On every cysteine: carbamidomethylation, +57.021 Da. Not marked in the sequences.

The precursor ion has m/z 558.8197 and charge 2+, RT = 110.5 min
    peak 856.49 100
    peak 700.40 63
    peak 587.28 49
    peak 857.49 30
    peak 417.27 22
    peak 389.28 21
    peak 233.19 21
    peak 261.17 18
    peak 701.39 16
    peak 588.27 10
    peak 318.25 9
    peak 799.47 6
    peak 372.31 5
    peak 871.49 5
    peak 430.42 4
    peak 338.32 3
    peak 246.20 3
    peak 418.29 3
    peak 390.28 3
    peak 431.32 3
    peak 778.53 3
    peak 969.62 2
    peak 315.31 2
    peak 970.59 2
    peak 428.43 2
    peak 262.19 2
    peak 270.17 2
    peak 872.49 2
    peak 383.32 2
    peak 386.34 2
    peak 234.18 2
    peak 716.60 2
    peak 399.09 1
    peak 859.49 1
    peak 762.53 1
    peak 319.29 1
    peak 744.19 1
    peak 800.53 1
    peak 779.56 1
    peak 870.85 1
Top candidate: FLGVLPEDVK
Conf.: firm
PTMs: none | Formula: C53H85N11O15 | Calculated mass: 1115.6227 Da | Explained intensity: 90% | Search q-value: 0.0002 | Order not fixed by the main ion series: P6-D8
Ions assigned: 233.19 a2, 246.20 y2, 261.17 b2, 318.25 b3, 389.28 a4, 417.27 b4, 418.29 b4 isotope, 587.28 y5, 588.27 y5 isotope, 700.40 y6, 701.39 y6 isotope, 799.47 y7, 800.53 y7 isotope, 856.49 y8, 857.49 y8 isotope, 871.49 b8, 872.49 b8 isotope, 969.62 y9, 970.59 b9

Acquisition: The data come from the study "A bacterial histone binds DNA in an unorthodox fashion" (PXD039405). The sample: organism: Bdellovibrio bacteriovorus; material: cells; extract: sucrose gradient top fraction (soluble cytosolic proteins); method: LTQ Orbitrap Velos, CID, 120 min stepped gradient. Digestion was done with trypsin. Fragmentation was carried out by CID. MS2 resolution: low (0.5 m/z tolerance).